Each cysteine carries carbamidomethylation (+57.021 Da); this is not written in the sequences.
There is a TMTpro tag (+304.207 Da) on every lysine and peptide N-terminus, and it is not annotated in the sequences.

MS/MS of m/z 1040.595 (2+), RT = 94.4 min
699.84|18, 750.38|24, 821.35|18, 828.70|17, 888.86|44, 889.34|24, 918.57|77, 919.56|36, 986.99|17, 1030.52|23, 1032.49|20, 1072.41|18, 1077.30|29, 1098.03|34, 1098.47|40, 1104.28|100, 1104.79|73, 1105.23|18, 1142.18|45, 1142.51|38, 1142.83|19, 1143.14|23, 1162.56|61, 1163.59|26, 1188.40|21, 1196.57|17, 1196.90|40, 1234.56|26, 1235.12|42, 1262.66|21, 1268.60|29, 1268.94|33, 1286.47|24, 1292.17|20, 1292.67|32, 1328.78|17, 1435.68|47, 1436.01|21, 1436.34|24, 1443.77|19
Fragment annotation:
918.57: y5
1162.56: b9
919.56: y5 13C
1163.59: b9 13C
750.38: y3
1032.49: b8-NH3
1443.77: b12
821.35: y4
Top hit: GGGTLCAQLPALWK, 0.90
Chemical formula: C82[13C]14H156N20[15N]4O24S | Intensity explained: 22%

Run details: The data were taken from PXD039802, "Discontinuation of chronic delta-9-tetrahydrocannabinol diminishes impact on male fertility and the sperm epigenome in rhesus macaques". The sample was taken from Macaca mulatta. Conditions of this sample: run type: fraction series; material: seminal fluid; mixed conditions: pre-THC, moderate THC, heavy THC and post-discontinuation samples plus pooled reference. Proteolytic enzyme: trypsin. Note that the instrument was Orbitrap Fusion. Fragments were measured at unit resolution, so match them within 0.5 m/z.